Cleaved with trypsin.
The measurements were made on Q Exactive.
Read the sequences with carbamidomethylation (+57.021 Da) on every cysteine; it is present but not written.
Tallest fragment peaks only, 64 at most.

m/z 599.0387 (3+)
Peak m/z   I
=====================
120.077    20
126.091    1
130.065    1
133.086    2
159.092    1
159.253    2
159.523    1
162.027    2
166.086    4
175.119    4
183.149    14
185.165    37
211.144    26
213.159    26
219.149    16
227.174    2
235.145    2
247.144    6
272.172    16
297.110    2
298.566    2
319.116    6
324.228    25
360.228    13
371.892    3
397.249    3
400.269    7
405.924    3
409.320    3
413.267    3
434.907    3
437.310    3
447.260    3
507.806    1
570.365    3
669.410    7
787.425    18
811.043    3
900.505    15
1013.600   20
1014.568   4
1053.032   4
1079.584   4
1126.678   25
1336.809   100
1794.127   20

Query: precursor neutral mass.
Subtract 1.00728 from the m/z and multiply the result by 3: 1794.094 Da.

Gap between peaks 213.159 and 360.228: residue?
The two peaks differ by 147.069; this matches phenylalanine (F), residue mass 147.068.

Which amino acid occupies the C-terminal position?
Residue: arginine (R).

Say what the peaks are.
175.119 [y1]; 272.172 [y2]; 400.269 [y3]; 787.425 [y6]; 900.505 [y7]; 1013.600 [y8]; 1126.678 [y9]; 1336.809 [y11]; 213.159 [b2]; 360.228 [b3]; 185.165 [a2]; 183.149 [internal PL-CO]; 211.144 [internal PL]; 219.149 [internal VF-CO]; 227.174 [internal LL]; 247.144 [internal VF]; 324.228 [internal PLL]; 437.310 [internal PLLL]

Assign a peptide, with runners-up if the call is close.
LVFVPLLLLCNIKPR, probability 99%

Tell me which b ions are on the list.
b2 and b3.